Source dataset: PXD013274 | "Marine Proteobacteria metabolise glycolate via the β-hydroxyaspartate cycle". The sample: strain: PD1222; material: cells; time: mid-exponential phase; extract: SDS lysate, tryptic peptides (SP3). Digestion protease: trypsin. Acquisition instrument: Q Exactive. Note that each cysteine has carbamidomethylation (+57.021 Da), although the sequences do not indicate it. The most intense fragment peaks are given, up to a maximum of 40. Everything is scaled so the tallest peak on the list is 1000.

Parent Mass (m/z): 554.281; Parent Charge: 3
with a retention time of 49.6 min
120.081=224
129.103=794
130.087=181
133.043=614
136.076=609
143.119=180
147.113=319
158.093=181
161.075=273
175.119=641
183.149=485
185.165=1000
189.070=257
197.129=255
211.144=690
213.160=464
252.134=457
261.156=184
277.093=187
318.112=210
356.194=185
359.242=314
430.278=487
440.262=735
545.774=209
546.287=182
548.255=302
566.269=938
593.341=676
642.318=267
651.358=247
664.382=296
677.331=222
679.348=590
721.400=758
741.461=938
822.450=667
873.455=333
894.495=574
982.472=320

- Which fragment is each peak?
  m/z 133.043: immonium C(cam)
m/z 136.076: immonium Y
m/z 158.093: y1-NH3
m/z 175.119: y1
m/z 359.242: y3
m/z 430.278: y4
m/z 548.255: b7-H2O
m/z 566.269: b7
m/z 593.341: y5
m/z 651.358: a8
m/z 664.382: y6
m/z 679.348: b8
m/z 721.400: y7
m/z 822.450: y8
m/z 982.472: y9

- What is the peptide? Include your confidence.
  HGGTVGGLCTGAYALAR, 99%

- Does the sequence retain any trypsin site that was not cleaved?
  It has none.